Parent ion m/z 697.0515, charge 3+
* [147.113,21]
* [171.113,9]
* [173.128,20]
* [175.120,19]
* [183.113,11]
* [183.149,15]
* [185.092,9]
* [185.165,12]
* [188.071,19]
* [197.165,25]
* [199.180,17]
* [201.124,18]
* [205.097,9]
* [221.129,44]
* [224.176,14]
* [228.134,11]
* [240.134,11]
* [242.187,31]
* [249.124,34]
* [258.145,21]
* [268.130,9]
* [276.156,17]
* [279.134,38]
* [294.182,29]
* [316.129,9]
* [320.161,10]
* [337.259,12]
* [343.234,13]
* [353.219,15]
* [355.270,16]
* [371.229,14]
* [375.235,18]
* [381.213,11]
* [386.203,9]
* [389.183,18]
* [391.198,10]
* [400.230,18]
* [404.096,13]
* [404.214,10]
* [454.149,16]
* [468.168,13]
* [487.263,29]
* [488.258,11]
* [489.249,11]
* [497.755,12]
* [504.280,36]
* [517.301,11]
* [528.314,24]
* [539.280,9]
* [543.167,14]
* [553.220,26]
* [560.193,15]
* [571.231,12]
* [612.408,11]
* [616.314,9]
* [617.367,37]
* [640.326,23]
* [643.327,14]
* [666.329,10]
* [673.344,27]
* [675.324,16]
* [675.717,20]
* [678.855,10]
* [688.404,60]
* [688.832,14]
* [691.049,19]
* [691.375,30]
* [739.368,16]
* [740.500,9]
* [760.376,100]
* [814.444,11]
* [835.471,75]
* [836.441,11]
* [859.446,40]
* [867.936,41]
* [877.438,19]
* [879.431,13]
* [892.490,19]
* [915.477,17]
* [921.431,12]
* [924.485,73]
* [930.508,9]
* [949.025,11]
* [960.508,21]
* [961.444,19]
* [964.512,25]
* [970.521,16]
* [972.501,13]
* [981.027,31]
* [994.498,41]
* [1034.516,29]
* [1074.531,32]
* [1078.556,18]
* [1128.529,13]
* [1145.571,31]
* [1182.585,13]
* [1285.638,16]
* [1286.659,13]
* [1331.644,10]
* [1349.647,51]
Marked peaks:
- y1 +K, 147.113
- y2 +E, 276.156
- y3 +Q, 404.214
- y4 +L, 517.301
- y7 +M[Oxidation]EQ, 921.431
- y8 +L, 1034.516
- y10 +PW[Dioxidation], 1349.647
- y10^2+, 675.324
- y11^2+ +K, 739.368
- y14^2+ +GSI, 867.936
- y15^2+ +I, 924.485
- y16^2+ +L, 981.027
- b2 +KL, 242.187
- b3 +I, 355.270
- b6 +GSI, 612.408
- b7 +K, 740.500
- b9^2+ +PW[Dioxidation], 528.314
- y2-H2O, 258.145
- y3-H2O, 386.203
- y8-CH4SO, 970.521
- y10-CH4SO, 1285.638
- y10-H2O, 1331.644
- y10-CH4SO^2+, 643.327
- y10-H2O^2+, 666.329
- y15-H2O^2+, 915.477
- y16-CH4SO^2+, 949.025
- y16-NH3^2+, 972.501
- b2-H2O, 224.176
- b3-H2O, 337.259
- parent-CH4SO^3+, 675.717
- parent-H2O^3+, 691.049
- parent-NH3^3+, 691.375
- int LIGS, 371.229
Likeliest peptide: KLIGSIKPW[Dioxidation]LM[Oxidation]EQLQEK 90%
PTMs: dioxidation on W9 and oxidation on M11
Chemical formula: C94H157N23O28S
Theoretical neutral mass: 2088.1289 Da
Explained intensity: 32%
Protein: 5'-3' exoribonuclease 1 (XRN1, P22147)
Organism: Saccharomyces cerevisiae
Order not fixed by the main ion series: G4-I6, P8-W9, M11-Q13

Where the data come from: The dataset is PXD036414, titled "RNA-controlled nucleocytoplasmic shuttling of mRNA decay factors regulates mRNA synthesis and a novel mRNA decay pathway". Source organism: Saccharomyces cerevisiae. Recorded for this sample: treatment: anti-FLAG pull-down (bait Xrn1-FLAG); extract: SDS-PAGE in-gel tryptic digest. Digestion enzyme: trypsin. Fragment spectra were generated by HCD and measured on Q Exactive.